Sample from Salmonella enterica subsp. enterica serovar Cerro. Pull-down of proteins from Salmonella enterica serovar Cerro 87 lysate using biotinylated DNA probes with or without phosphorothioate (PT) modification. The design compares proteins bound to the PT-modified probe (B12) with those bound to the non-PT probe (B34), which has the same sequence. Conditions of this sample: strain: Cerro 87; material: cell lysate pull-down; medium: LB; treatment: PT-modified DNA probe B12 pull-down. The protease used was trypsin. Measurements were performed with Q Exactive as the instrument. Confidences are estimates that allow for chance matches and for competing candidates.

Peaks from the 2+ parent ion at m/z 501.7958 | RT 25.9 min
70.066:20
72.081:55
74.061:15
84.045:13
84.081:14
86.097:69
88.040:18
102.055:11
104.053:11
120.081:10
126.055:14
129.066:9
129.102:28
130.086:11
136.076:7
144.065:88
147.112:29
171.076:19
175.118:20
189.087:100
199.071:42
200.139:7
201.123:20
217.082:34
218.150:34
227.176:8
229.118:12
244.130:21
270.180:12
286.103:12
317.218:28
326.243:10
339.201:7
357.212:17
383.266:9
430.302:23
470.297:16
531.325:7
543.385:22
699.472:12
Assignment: DTSGVLLVAK 0.99
Molecular formula: C44H79N11O15; Calculated monoisotopic mass: 1001.5757 Da; Precursor error: +1.3 ppm; Bonds covered: 7 of 9; Observed mass: 1001.577 Da; Order taken from the database: D1-T2, G4-V5
Fragment matches:
- immonium V, 72.08
- immonium T, 74.06
- immonium K-NH3, 84.08
- immonium L/I, 86.10
- a1+, 88.04
- y1-H2O+, 129.10
- y1-NH3+, 130.09
- y1+, 147.11
- a2+, 189.09
- b2-H2O+, 199.07
- y2-H2O+, 200.14
- y2-NH3+, 201.12
- b2+, 217.08
- y2+, 218.15
- internal-LL, 227.18
- internal-SGV, 244.13
- internal-GVL, 270.18
- b3-H2O+, 286.10
- y3+, 317.22
- internal-VLL, 326.24
- internal-SGVL, 357.21
- internal-GVLL, 383.27
- y4+, 430.30
- y5+, 543.39
- y7+, 699.47